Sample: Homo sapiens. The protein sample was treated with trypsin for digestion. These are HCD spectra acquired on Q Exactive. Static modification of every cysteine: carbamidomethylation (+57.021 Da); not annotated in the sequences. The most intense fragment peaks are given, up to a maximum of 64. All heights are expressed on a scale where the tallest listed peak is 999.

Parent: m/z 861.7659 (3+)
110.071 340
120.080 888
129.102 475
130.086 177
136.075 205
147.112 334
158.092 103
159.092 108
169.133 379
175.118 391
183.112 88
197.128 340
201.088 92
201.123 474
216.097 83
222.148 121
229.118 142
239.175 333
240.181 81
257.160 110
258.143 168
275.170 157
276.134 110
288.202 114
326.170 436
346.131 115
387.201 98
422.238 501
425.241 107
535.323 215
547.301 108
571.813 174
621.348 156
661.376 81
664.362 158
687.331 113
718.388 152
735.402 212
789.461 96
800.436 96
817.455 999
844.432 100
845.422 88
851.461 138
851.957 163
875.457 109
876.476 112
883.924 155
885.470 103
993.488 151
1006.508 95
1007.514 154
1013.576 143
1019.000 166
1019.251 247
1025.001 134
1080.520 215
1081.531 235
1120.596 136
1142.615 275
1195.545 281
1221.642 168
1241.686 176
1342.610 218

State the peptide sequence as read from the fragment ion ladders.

The precursor at m/z 861.7659, charge 3+, has a neutral mass of 2582.276 Da.

Stepping through the y ions from the C-terminus, beginning from water plus a proton (19.018):
y1 147.112: +128.094 = K
y2 275.170: +128.058 = Q
y3 422.238: +147.068 = F
y4 535.323: +113.085 = L/I
y5 664.362: +129.039 = E
y6 735.402: +71.040 = A
y8 993.488: +258.086 = tentatively E + E
y9 1080.520: +87.032 = S
y10 1195.545: +115.025 = D
y11 1342.610: +147.065 = F
What is left from the last y ion to MH+: 1240.67 = a stretch that the mass alone does not identify

b series (read from the N-terminus; start 1.007, a proton):
b ion 718.388: +717.381 = a stretch that the mass alone does not identify
b ion 817.455: +99.067 = V
b ion 1013.576: +196.121 = a gap (could be P + V, in either order)
b ion 1142.615: +129.039 = E
b ion 1241.686: +99.071 = V

From these steps alone: (717.381 Da)V(196.121 Da)EVFDS(258.086 Da)AELFQK. L = Leu or Ile.

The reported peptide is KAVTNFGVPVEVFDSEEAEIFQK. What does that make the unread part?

- KAVTNFG: calculated 717.381, observed 717.381
- PV: calculated 196.121, observed 196.121
- EE: calculated 258.085, observed 258.086
Whole peptide: calculated 2582.290 Da, measured 2582.276.

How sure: high
Identified fragments: {"147.112": "y1", "275.170": "y2", "422.238": "y3", "535.323": "y4", "664.362": "y5", "735.402": "y6", "993.488": "y8", "1080.520": "y9", "1195.545": "y10", "1342.610": "y11", "883.924": "y15++", "718.388": "b7", "817.455": "b8", "1013.576": "b10", "1142.615": "b11", "571.813": "b11++", "1241.686": "b12", "621.348": "b12++", "1025.001": "b19++", "1081.531": "b20++", "129.102": "y1-H2O", "130.086": "y1-NH3", "257.160": "y2-H2O", "258.143": "y2-NH3", "183.112": "b2-NH3", "800.436": "b8-NH3", "789.461": "a8", "169.133": "int. VP-CO", "197.128": "int. VP", "201.088": "int. EA", "201.123": "int. VT", "216.097": "int. TN", "229.118": "int. VE", "276.134": "int. FQ", "326.170": "int. PVE", "425.241": "int. VPVE", "687.331": "int. PVEVFD", "120.080": "immonium F"}